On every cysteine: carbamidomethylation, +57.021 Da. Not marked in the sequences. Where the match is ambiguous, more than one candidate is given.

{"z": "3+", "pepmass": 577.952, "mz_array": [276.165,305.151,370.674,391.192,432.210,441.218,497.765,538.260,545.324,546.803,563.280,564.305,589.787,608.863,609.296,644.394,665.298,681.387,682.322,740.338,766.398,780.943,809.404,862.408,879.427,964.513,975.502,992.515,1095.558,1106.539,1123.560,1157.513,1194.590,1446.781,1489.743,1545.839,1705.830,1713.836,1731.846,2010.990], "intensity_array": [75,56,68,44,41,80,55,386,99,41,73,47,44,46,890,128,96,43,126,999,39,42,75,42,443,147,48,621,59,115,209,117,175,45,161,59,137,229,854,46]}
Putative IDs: {"NQLHGDK[hydroxyisobutyryl]LMAFDTR": "good, 90%"}
Chemical formula: C74H118N22O24S | Backbone bonds with an ion: 9 of 13 | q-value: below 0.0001 | Precursor neutral mass: 1730.834 Da | Order not shown by the fragments: L3-D6, T13-R14
Peaks accounted for: y2 +TR = 276.165; y3 +D = 391.192; y4 +F = 538.260; y5 +A = 609.296; y5 2+ = 305.151; y6 +M = 740.338; y6 2+ = 370.674; y12 = 1489.743; y13 2+ +Q = 809.404; b6 = 665.298; b7 +K[hydroxyisobutyryl] = 879.427; b8 +L = 992.515; b9 +M = 1123.560; b10 +A = 1194.590; b7-NH3 = 862.408; a8 = 964.513; a9 = 1095.558; precursor = 1731.846

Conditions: The sample is from Mus musculus. Proteins were proteolysed with trypsin. Source instrument: timsTOF Pro. Processing: isotope clusters collapsed and converted to charge 1; other peaks left as measured.